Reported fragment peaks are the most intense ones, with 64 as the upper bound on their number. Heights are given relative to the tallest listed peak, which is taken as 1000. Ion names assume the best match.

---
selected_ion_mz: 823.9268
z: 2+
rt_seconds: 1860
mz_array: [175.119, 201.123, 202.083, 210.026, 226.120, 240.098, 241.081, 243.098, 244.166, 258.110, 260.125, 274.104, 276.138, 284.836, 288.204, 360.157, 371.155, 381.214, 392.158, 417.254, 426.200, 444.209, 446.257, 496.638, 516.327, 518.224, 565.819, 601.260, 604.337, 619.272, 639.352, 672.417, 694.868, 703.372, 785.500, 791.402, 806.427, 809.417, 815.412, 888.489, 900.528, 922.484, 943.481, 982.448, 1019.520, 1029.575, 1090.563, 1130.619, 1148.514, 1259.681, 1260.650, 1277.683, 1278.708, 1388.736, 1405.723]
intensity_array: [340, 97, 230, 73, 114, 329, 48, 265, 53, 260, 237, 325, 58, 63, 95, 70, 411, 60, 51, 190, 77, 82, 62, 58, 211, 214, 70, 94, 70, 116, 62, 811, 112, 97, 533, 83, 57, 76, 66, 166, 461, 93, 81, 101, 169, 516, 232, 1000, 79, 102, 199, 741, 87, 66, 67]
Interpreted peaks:
y2-NH3 201.123
b3 274.104
b5-H2O 426.200
b5 444.209
y4 446.257
y6 604.337
parent-NH3++ 815.412
y9 888.489
y10 1019.520
y11 1090.563
y13 1260.650
Top hit: SADIGIAMGINGTEVAK [high]
Formula: C69H119N19O25S | Error: +2.7 ppm | Intensity explained: 15% | Bond coverage: 8 of 16 | Order taken from the database: S1-D3, G9-N11, G12-T13, E14-K17

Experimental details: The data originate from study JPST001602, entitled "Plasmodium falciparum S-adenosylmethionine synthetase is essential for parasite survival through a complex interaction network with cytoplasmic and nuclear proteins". Experimental condition: organism: Plasmodium falciparum; strain: NF54; extract: streptavidin pull-down of biotinylated proteins; method: nanoLC-MS/MS Orbitrap Exploris 480 DDA positive mode. Enzyme: trypsin. Method used for fragmentation: HCD.